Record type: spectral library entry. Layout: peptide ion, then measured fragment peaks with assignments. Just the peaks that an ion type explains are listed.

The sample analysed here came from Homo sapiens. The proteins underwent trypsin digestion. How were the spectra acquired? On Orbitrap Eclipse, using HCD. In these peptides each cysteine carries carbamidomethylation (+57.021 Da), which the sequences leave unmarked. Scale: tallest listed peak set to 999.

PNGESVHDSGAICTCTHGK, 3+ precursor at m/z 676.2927
129.1010 (183) <y1-H2O>
133.0416 (169) <C(cam) immonium>
147.1135 (125) <y1>
184.1072 (126) <a2>
204.1337 (225) <y2>
212.1031 (429) <b2>
239.1127 (139) <int(TH)>
253.0936 (290) <int(HD)>
341.1923 (603) <y3>
410.1746 (119) <b8-NH3^2+>
418.6799 (184) <b8^2+>
432.1775 (178) <y7^2+>
490.7056 (185) <b10^2+>
526.2262 (298) <b11^2+>
566.2556 (121) <b6-H2O>
602.2715 (253) <y5>
670.2801 (210) <precursor-H2O^3+>
703.3267 (380) <y6>
722.3038 (363) <y13^2+>
815.3549 (141) <y15^2+>
863.3442 (999) <y7>
908.3862 (469) <y17^2+>
965.4084 (599) <y18^2+>
976.4486 (182) <y8>
1034.4177 (208) <b11-NH3>
1051.4458 (184) <b11>
1052.4561 (187) <b11 M+1>
1104.4918 (175) <y10>
1191.5117 (277) <y11>
1306.5387 (349) <y12>
1443.5900 (159) <y13>
Confidence in the match: secure

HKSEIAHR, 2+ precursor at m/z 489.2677
175.1172 (192) <y1>
209.1030 (22) <int(AH)>
248.1490 (137) <b2-H2O>
266.1599 (236) <b2>
383.2118 (45) <y3>
412.2306 (27) <y7-NH3^2+>
420.7352 (107) <y7^2+>
480.2618 (146) <precursor-H2O^2+>
496.3004 (123) <y4>
625.3388 (96) <y5>
694.3580 (59) <y6-H2O>
695.3525 (73) <y6-NH3>
712.3724 (999) <y6>
803.4200 (33) <b7>
823.4431 (31) <y7-NH3>
840.4666 (319) <y7>
Confidence in the match: secure

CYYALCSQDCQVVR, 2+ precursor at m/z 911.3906
133.0414 (139) <a1>
136.0741 (190) <Y immonium>
175.1172 (213) <y1>
235.1064 (79) <int(YA)>
274.1198 (43) <int(LC)>
274.1870 (87) <y2>
289.0951 (47) <int(CQ)>
296.1053 (999) <a2>
299.1376 (52) <int(YY-CO)>
324.1009 (565) <b2>
327.1345 (50) <int(YY)>
373.2540 (50) <y3>
388.1645 (30) <int(CQV)>
398.1709 (54) <int(YYA)>
404.1251 (32) <int(QDC)>
459.1689 (65) <a3>
487.1656 (532) <b3>
501.3140 (45) <y4>
558.2026 (195) <b4>
661.3464 (279) <y5>
671.2833 (36) <b5>
776.3725 (110) <y6>
887.4135 (25) <y7-NH3>
904.4300 (118) <y7>
991.4629 (438) <y8>
1133.4908 (29) <y9-H2O>
1134.4637 (82) <y9-NH3>
1151.4973 (693) <y9>
1264.5769 (430) <y10>
1335.6154 (406) <y11>
1498.6876 (217) <y12>
Confidence in the match: secure

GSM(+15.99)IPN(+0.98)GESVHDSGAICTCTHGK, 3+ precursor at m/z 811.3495
274.0863 (134) <b3-H2O>
292.0959 (438) <b3>
341.1948 (88) <y3>
377.1862 (72) <a4>
399.1508 (42) <int(PN(+0.98)GE)>
405.1759 (56) <b4>
602.2663 (29) <y5>
703.3316 (35) <y6>
722.3131 (86) <y13^2+>
863.3594 (82) <y7>
908.3958 (111) <y17^2+>
965.8971 (75) <y18^2+>
1005.4235 (163) <y19-H2O^2+>
1014.4297 (999) <y19^2+>
1070.9923 (33) <y20^2+>
1191.5248 (80) <y11>
1306.5406 (62) <y12>
1443.6124 (77) <y13>
Confidence in the match: secure